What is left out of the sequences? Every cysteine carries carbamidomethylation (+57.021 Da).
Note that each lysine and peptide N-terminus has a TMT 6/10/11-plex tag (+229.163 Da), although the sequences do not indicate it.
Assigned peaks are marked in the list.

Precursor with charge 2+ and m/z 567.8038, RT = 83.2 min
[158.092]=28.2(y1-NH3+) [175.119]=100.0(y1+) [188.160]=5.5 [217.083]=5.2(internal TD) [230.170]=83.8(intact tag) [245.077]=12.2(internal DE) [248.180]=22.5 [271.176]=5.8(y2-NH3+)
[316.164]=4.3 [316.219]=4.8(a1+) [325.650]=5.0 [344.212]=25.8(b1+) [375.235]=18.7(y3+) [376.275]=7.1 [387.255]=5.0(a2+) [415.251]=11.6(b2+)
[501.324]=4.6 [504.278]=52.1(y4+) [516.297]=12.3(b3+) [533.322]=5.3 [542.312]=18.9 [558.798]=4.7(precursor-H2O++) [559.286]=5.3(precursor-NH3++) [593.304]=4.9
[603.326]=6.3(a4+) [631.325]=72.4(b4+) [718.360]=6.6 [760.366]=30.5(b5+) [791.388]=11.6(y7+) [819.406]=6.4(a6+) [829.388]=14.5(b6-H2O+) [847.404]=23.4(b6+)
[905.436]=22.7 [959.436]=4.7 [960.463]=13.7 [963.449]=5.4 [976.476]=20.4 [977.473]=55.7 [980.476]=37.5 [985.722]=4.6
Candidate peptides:
1) NATDESLR 99%
Mods: only the fixed ones
Share of listed intensity explained: 68%
Bonds covered: 7 of 7
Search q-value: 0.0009
From protein: Glycerol-3-phosphate acyltransferase 1, mitochondrial (GPAM, Q9HCL2)
Species: Homo sapiens
Measured neutral mass: 1133.593 Da
Order not fixed by the main ion series: none

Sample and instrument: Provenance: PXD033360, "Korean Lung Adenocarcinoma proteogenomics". Taxonomy: Homo sapiens. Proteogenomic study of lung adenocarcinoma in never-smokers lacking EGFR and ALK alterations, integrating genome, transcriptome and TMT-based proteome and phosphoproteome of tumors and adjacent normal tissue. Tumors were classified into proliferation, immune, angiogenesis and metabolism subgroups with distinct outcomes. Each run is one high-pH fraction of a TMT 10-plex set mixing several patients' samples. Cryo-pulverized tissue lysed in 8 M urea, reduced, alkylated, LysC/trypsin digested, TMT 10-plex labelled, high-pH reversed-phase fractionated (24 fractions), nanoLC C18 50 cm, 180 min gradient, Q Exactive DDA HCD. Conditions of this sample: material: lung tissue; clinical group: never-smoker lung adenocarcinoma without EGFR or ALK alteration; extract: tryptic peptides, high-pH reversed-phase fraction, global proteome; fraction: 7. The digesting enzyme was trypsin. Setup: Q Exactive, HCD.